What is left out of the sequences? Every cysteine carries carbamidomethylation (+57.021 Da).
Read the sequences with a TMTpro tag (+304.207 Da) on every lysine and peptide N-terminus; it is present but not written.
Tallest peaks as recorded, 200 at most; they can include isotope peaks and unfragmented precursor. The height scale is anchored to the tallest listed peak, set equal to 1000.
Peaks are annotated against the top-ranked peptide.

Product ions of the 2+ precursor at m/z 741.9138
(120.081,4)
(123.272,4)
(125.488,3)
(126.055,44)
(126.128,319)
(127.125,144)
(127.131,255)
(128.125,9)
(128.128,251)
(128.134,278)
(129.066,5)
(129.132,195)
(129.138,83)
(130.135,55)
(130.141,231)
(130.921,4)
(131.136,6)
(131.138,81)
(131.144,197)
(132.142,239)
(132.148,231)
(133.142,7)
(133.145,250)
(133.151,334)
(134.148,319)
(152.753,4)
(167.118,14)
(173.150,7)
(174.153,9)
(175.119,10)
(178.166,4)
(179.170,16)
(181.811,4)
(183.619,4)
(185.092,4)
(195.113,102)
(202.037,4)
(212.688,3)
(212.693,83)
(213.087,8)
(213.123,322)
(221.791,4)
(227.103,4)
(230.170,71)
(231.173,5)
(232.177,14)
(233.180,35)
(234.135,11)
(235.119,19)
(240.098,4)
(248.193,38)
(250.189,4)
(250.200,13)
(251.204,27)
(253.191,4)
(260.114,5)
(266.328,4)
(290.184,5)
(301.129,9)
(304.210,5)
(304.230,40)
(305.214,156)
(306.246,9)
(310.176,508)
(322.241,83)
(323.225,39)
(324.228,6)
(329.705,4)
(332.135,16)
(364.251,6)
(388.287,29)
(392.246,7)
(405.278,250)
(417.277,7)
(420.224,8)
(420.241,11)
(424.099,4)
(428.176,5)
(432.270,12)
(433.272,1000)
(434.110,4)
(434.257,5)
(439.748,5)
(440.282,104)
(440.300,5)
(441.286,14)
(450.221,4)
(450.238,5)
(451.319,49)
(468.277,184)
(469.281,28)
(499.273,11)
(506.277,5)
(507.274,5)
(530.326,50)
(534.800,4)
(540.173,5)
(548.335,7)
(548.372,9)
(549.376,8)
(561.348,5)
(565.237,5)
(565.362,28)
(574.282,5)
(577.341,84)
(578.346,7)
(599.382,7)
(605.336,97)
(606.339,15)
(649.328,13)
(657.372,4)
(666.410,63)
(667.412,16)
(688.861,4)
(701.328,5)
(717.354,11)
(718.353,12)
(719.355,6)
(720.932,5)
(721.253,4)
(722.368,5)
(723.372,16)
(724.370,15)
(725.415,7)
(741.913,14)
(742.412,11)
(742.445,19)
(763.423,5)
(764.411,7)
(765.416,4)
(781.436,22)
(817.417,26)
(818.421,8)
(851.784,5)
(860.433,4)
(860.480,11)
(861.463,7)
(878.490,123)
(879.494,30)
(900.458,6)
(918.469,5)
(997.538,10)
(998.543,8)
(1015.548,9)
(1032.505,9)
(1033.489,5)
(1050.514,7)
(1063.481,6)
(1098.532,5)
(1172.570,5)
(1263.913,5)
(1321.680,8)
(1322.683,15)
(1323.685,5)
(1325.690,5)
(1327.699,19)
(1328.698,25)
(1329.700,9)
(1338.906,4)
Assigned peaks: 126.128 reporter ion, 127.125 reporter ion, 127.131 reporter ion, 128.125 reporter ion, 128.128 reporter ion, 128.134 reporter ion, 129.132 reporter ion, 129.138 reporter ion, 130.135 reporter ion, 130.141 reporter ion, 131.136 reporter ion, 131.138 reporter ion, 131.144 reporter ion, 132.142 reporter ion, 132.148 reporter ion, 133.142 reporter ion, 133.145 reporter ion, 133.151 reporter ion, 134.148 reporter ion, 305.214 tag ion, 428.176 int PDTN, 439.748 y5++, 440.282 a1, 441.286 a1 isotope, 451.319 y1, 468.277 b1, 469.281 b1 isotope, 499.273 y6-H2O++, 548.335 y2-NH3, 565.362 y2, 577.341 a2, 578.346 a2 isotope, 605.336 b2, 606.339 b2 isotope, 666.410 y3, 667.412 y3 isotope, 741.913 p++, 742.412 p++ isotope, 763.423 y4-H2O, 764.411 y4-NH3, 765.416 y4-NH3 isotope, 781.436 y4, 817.417 b4, 818.421 b4 isotope, 860.480 y5-H2O, 861.463 y5-NH3, 878.490 y5, 879.494 y5 isotope, 900.458 b5-H2O, 918.469 b5, 997.538 y6-H2O, 998.543 y6-H2O isotope, 1015.548 y6, 1032.505 b6
Peptide matches:
* YHPDTNK [0.99]
Modified residues: only the fixed ones
Molecular formula: C54[13C]14H105N13[15N]4O19
Calculated mass: 1481.8124 Da
Mass error: +0.5 ppm
Matched intensity: 58%
Cleavages seen: 6 of 6
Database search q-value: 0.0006

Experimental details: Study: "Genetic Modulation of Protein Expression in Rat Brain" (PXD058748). The sample is from Rattus norvegicus. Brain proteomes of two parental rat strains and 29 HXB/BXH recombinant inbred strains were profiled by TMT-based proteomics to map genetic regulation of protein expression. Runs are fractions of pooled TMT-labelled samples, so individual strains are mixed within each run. Recorded for this sample: material: whole brain. For digestion, trypsin was used. The peptide ions were fragmented by HCD; the mass spectrometer was Orbitrap Fusion.